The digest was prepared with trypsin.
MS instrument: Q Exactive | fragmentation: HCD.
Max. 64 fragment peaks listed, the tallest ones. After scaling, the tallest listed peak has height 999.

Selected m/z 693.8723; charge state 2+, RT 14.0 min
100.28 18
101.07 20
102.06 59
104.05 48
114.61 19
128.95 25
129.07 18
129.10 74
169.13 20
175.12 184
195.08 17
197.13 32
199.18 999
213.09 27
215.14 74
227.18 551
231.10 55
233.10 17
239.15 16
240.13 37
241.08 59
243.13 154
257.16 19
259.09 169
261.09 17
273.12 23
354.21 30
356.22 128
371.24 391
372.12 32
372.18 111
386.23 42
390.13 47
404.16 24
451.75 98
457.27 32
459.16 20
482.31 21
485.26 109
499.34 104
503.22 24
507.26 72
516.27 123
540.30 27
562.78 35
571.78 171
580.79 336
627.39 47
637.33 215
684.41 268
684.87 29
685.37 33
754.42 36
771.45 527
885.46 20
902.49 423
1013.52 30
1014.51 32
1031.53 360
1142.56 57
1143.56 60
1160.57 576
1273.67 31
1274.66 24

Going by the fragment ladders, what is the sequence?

Precursor m/z = 693.8723, charge = 2+, neutral mass = 1385.730 Da.

The y ladder begins at 19.018 (water plus a proton) and is read from the C-terminus:
y1 175.12: +156.10 = R
y3 371.24: +196.12 = possibly P + V
y4 499.34: +128.10 = K
y5 627.39: +128.05 = Q
y6 684.41: +57.02 = G
y7 771.45: +87.04 = S
y8 902.49: +131.04 = M
y9 1031.53: +129.04 = E
y10 1160.57: +129.04 = E
Taking the last y ion from MH+ leaves 226.17 = a gap consistent with L/I + L/I

Reading the b ions from the N-terminus, with a proton (1.007) as the start:
b2 227.18: +226.17 = a gap consistent with L/I + L/I
b3 356.22: +129.04 = E
b4 485.26: +129.04 = E

Together the steps give <gap 226.17>EEMSGQK<gap 196.12>R, with each open stretch written as its mass.

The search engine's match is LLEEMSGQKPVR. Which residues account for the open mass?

LL accounts for the 226.17 gap (calc. 226.168).
PV accounts for the 196.12 gap (calc. 196.121).
Total: 1385.734 Da calculated, 1385.730 Da from the precursor.

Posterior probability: 99%
Marked peaks: 101.07 -> immonium Q, 102.06 -> immonium E, 104.05 -> immonium M, 169.13 -> int. PV-CO, 175.12 -> y1, 197.13 -> int. PV, 199.18 -> a2, 215.14 -> int. LE-CO, 227.18 -> b2, 231.10 -> int. EE-CO, 233.10 -> int. EM-CO, 241.08 -> int. EE-H2O, 243.13 -> int. LE, 257.16 -> y2-NH3, 259.09 -> int. EE, 261.09 -> int. EM, 273.12 -> int. SGQ, 354.21 -> y3-NH3, 356.22 -> b3, 371.24 -> y3, 372.12 -> int. EEM-H2O, 372.18 -> int. LEE, 386.23 -> y7++, 390.13 -> int. EEM, 404.16 -> int. MSGQ, 451.75 -> y8++, 457.27 -> a4, 482.31 -> y4-NH3, 485.26 -> b4, 499.34 -> y4, 503.22 -> int. LEEM, 507.26 -> y9-H2O++, 516.27 -> y9++, 571.78 -> y10-H2O++, 580.79 -> y10++, 627.39 -> y5, 637.33 -> y11++, 684.41 -> y6, 684.87 -> prec-H2O++, 685.37 -> prec-NH3++, 754.42 -> y7-NH3, 771.45 -> y7, 885.46 -> y8-NH3, 902.49 -> y8, 1013.52 -> y9-H2O, 1014.51 -> y9-NH3, 1031.53 -> y9, 1142.56 -> y10-H2O, 1143.56 -> y10-H2O iso1, 1160.57 -> y10